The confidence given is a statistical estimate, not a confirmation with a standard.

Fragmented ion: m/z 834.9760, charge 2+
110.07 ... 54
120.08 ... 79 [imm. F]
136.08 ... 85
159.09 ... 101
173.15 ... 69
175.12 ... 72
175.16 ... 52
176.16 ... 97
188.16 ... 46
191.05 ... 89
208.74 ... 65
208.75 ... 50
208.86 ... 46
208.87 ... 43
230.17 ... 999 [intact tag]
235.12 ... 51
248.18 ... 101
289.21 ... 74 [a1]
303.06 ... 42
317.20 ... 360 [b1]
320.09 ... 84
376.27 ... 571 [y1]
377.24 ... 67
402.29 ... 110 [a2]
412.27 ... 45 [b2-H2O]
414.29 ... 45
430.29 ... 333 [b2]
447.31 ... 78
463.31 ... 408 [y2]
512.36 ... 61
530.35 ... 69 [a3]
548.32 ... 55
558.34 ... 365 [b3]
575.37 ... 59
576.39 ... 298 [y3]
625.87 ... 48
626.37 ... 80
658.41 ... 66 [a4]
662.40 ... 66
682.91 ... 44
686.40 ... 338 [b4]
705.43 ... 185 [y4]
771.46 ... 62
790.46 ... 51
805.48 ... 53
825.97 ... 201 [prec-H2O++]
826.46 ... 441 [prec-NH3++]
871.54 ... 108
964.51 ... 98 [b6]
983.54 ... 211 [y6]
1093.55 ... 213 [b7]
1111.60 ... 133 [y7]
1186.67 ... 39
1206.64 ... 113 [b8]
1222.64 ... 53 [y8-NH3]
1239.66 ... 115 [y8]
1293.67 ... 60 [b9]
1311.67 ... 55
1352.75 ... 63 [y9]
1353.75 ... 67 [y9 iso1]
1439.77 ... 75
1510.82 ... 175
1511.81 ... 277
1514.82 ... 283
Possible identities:
1) [+229.1629]-SLQQFMELSK[+229.1629], almost certain, 99%
Modified residues: a TMT 6/10/11-plex tag on the N-terminus and a TMT 6/10/11-plex tag on K10 | Formula: C69[13C]8H127N15[15N]2O21S | Precursor error: +3.1 ppm | Matched intensity: 67% | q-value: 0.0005 | Species: Oceanidesulfovibrio marinus | Observed mass: 1667.937 Da

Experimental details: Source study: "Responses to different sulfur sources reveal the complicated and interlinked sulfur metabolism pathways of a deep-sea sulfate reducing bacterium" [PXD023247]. The sample comes from Oceanidesulfovibrio marinus. Sample details: run type: fraction series; strain: CS1; material: cells. The protein sample was treated with trypsin for digestion. Peptides were fragmented with HCD and the spectra were recorded on Q Exactive Plus.